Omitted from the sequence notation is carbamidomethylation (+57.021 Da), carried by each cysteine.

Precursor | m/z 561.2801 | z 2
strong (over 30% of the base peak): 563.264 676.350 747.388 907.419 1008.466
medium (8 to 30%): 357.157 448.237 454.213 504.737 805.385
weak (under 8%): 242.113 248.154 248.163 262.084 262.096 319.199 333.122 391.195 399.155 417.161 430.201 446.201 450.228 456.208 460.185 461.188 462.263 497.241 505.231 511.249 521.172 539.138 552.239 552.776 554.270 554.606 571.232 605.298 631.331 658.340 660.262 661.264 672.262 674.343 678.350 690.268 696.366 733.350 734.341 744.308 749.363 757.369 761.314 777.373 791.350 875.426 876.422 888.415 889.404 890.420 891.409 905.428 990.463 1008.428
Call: ITCAIDEATK (uncertain); else ITCALDEATK (uncertain)
The I/L forms fit the peaks equally well.
Neutral mass: 1120.546 Da
Interpreted peaks (top candidate):
m/z 248.163: y2
m/z 262.084: int(TC)
m/z 319.199: y3
m/z 333.122: int(TCA)
m/z 357.157: b3-H2O
m/z 417.161: int(DEAT)
m/z 448.237: y4
m/z 454.213: y8^2
m/z 460.185: int(CAID)
m/z 504.737: y9^2
m/z 563.264: y5
m/z 658.340: y6-H2O
m/z 676.350: y6
m/z 747.388: y7
m/z 889.404: y8-H2O
m/z 907.419: y8
m/z 990.463: y9-H2O
m/z 1008.466: y9

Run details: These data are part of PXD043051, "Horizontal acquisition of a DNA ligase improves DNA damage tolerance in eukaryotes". Origin (species): Adineta vaga. Sample details: material: whole animal soluble protein extract. The sample was digested using trypsin. Measured on timsTOF Pro.